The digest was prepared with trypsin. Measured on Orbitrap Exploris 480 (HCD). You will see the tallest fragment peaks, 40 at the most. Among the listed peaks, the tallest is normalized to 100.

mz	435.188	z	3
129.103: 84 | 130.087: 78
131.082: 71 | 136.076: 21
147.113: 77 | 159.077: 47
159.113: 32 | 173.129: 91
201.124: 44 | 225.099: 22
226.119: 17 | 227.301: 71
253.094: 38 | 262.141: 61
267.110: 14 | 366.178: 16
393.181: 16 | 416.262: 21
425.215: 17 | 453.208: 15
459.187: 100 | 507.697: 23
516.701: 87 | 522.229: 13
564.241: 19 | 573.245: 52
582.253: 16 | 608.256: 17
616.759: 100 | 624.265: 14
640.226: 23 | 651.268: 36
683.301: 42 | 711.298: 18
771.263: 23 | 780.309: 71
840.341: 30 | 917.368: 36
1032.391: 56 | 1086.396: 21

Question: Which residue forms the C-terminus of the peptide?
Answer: Lysine, K.

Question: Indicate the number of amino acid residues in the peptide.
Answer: Its length is 11 residues.

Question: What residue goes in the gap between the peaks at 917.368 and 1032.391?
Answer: Gap: 115.023 | Match: aspartate (D) | Residue mass: 115.027

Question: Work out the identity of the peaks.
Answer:
mz,ion
129.103,y1-H2O
130.087,y1-NH3
131.082,a2
147.113,y1
159.077,b2
173.129,internal SL-CO
201.124,internal SL
225.099,internal DH-CO
253.094,internal DH
262.141,y2
267.110,internal HE
366.178,internal LDH
393.181,y3
453.208,internal SLDH
459.187,y7++
507.697,y8-H2O++
516.701,y8++
564.241,y9-H2O++
573.245,y9++
616.759,y10++
651.268,y5
780.309,y6
917.368,y7
1032.391,y8

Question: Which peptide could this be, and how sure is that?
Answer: ASLDHEEEMDK
How sure: 99%
Not ruled out: -

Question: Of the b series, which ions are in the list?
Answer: b2.